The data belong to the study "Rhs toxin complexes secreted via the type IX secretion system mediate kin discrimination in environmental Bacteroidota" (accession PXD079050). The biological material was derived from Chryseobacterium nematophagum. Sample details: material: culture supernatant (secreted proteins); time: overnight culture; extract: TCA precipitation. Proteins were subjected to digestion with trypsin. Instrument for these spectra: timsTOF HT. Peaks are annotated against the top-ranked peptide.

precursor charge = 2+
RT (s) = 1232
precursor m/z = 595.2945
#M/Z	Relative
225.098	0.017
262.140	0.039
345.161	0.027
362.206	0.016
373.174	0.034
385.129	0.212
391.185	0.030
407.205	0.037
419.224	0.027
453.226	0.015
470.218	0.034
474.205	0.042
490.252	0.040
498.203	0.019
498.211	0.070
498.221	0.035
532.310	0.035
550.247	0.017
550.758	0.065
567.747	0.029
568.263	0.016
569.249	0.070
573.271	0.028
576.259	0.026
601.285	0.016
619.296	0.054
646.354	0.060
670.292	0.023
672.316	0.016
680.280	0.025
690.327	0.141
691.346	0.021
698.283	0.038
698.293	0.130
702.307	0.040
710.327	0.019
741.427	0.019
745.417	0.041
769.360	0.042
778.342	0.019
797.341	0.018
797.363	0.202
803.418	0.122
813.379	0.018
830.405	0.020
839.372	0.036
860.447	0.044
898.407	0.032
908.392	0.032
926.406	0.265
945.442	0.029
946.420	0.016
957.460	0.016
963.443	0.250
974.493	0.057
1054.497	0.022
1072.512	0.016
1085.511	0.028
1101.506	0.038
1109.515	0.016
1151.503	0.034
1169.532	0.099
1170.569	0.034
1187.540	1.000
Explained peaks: 646.354 y_7, 974.493 y_10, 860.447 y_9, 745.417 y_8, 532.310 y_6, 419.224 y_5, 362.206 y_4, 957.460 y_10-NH3
Peptide call: NTNDVNLGGSAK (confidence 90%)
Modified residues: none; Elemental formula: C47H80N16O20; Mass error: +0.8 ppm; Intensity explained: 7%; Bonds covered: 7 of 11; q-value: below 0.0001; Source protein: Metal-dependent hydrolase (D1632_11690, A0A3M7L8F6); Residues: 85-96; Organism: Chryseobacterium nematophagum